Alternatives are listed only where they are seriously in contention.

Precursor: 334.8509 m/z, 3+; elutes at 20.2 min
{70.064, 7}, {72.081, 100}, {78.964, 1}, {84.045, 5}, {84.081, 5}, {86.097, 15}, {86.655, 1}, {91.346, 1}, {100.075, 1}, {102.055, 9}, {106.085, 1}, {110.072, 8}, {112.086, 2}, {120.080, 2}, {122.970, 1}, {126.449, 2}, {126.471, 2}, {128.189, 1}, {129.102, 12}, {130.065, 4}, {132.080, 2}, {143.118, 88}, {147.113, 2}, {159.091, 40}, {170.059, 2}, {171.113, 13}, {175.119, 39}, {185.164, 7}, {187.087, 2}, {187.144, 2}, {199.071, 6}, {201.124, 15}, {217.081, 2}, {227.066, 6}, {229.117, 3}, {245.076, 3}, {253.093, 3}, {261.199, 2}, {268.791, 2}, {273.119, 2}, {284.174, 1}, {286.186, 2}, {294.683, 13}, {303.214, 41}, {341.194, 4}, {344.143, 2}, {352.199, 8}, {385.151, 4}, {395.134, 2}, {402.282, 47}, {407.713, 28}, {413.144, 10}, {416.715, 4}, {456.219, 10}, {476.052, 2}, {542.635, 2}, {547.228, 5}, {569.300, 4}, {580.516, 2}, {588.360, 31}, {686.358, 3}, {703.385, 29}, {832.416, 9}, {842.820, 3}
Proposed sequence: AVEDWVKR
Probability correct: 99%
Modifications: none
Molecular formula: C45H71N13O13
Precursor error: +1.4 ppm
Share of listed intensity explained: 78%
Cleavages seen: 6 of 7
Source protein: Glucose-methanol-choline oxidoreductase N-terminal domain-containing protein (SMACR_06860, A0A8S8Z9Q7)
Residues: 558-565
Protein's organism: Sordaria macrospora
Order taken from the database: A1-V2
Identified fragments:
mz,ion
72.081,V immonium
84.045,E-H2O immonium
84.081,K-NH3 immonium
102.055,E immonium
112.086,R-NH3 immonium
143.118,a2
159.091,W immonium
171.113,b2
175.119,y1
201.124,int VE-CO
217.081,int ED-CO
227.066,int ED-H2O
229.117,int VE
245.076,int ED
286.186,y2-NH3
294.683,y4++
303.214,y2
344.143,int VED
352.199,y5++
402.282,y3
407.713,y6-H2O++
416.715,y6++
588.360,y4
686.358,y5-NH3
703.385,y5

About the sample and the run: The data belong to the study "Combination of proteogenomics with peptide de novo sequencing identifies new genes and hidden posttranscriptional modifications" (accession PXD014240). This one is from Sordaria macrospora. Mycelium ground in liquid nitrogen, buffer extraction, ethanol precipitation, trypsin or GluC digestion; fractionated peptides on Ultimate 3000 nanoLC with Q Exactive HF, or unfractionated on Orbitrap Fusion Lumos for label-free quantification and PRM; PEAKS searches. Conditions of this sample: strain: R19027 (wild type); genotype: wild type; genome: PRJNA391581; material: mycelium; time: 7 days; medium: BMM liquid medium; method: trypsin digestion, pH 8. Enzyme: trypsin.